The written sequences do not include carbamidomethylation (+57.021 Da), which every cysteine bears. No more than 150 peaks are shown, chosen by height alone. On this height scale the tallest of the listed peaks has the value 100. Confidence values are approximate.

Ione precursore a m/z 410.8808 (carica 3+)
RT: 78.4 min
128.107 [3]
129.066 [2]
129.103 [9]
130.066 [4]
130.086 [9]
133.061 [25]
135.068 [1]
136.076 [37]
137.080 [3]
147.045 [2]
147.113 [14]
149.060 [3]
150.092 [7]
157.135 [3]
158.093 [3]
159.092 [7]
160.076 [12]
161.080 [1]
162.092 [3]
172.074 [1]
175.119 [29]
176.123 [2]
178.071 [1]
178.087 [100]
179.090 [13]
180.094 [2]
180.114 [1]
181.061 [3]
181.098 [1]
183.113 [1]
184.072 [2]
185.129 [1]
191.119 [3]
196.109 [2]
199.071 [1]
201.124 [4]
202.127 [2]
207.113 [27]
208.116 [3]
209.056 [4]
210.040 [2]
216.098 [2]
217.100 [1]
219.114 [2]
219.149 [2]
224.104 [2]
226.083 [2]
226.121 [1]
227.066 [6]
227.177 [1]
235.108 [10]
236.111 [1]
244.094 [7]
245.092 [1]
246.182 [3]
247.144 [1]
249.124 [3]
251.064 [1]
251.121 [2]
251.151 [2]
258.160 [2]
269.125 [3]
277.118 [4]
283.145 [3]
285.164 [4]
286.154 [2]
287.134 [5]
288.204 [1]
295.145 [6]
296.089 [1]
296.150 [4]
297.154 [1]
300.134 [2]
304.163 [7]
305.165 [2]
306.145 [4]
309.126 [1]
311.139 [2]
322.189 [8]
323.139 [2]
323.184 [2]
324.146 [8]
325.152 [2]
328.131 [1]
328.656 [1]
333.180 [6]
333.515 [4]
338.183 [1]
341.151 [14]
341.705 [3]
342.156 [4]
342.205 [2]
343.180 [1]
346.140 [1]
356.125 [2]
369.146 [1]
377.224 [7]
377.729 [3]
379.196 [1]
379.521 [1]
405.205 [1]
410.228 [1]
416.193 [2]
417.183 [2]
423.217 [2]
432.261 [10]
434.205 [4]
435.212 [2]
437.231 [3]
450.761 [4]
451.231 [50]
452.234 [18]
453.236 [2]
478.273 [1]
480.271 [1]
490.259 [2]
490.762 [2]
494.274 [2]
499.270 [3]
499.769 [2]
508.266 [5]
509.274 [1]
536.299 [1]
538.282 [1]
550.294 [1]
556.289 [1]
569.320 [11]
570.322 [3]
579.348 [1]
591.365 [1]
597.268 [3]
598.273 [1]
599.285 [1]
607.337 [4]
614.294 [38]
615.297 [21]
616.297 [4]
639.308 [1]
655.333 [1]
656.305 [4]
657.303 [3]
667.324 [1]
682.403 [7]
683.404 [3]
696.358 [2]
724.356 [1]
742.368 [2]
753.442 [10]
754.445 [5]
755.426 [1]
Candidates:
- DQSFALHWVK 0.99
Modifications: none; Calculated monoisotopic mass: 1229.6193 Da; Explained intensity: 17%; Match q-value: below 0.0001; Protein: Carboxylic ester hydrolase (Bmcce-7, E1CGA6); Organism: Bombyx mori
Explained peaks: y1-H2O at 129.103 | y1-NH3 at 130.086 | y1 at 147.113 | imm. W at 159.092 | a2 at 216.098 | b2-H2O at 226.083 | b2-NH3 at 227.066 | b2 at 244.094 | y2 at 246.182 | y4++ at 285.164 | y5++ at 341.705 | y5++ M+1 at 342.205 | y6++ at 377.224 | y6++ M+1 at 377.729 | parent-NH3+++ at 405.205 | y3 at 432.261 | y7++ at 450.761 | y8++ at 494.274 | y4 at 569.320 | y4 M+1 at 570.322 | y5 at 682.403 | y5 M+1 at 683.404 | y6 at 753.442 | y6 M+1 at 754.445

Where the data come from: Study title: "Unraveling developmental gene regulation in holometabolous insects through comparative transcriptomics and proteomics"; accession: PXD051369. Sample species: Bombyx mori. Sample conditions: material: whole animal; time: pupa, day 3 post-pupation; stage: pupa. The protease here was trypsin. Spectra were recorded on Orbitrap Exploris 480 using HCD fragmentation.